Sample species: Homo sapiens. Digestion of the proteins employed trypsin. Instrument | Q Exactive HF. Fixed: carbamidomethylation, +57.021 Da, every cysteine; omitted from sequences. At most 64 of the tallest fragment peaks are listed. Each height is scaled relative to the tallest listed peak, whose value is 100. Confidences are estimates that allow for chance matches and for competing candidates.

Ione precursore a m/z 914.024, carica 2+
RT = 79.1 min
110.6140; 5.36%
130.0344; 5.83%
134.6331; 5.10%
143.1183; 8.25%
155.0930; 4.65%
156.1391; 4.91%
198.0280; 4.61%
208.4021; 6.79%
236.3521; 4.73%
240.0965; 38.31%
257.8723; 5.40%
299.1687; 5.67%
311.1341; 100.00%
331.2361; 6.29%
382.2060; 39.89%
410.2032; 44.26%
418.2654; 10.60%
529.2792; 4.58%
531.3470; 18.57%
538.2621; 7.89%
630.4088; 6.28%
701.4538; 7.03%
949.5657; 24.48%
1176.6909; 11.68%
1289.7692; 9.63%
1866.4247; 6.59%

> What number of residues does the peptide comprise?
17 residues in total.

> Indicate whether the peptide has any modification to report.
Yes, the peptide has cyclisation to pyroglutamate on the N-terminus.

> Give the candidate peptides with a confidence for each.
(-17.03)-QQAVQLNIFTAVLSALK
Assignment confidence: almost certain

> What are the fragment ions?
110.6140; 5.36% [unknown]
130.0344; 5.83% [unknown]
134.6331; 5.10% [unknown]
143.1183; 8.25% [unknown]
155.0930; 4.65% [unknown]
156.1391; 4.91% [unknown]
198.0280; 4.61% [unknown]
208.4021; 6.79% [unknown]
236.3521; 4.73% [unknown]
240.0965; 38.31% [b2]
257.8723; 5.40% [unknown]
299.1687; 5.67% [internal QAV]
311.1341; 100.00% [b3]
331.2361; 6.29% [y3]
382.2060; 39.89% [a4]
410.2032; 44.26% [b4]
418.2654; 10.60% [y4]
529.2792; 4.58% [unknown]
531.3470; 18.57% [y5]
538.2621; 7.89% [b5]
630.4088; 6.28% [y6]
701.4538; 7.03% [y7]
949.5657; 24.48% [y9]
1176.6909; 11.68% [y11]
1289.7692; 9.63% [y12]
1866.4247; 6.59% [unknown]

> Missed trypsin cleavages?
No missed cleavages.

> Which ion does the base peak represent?
You are looking at b3 at m/z 311.1341, which corresponds to the first 3 residues (QQA), charge 1+.

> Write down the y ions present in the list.
y3, y4, y5, y6, y7, y9, y11 and y12.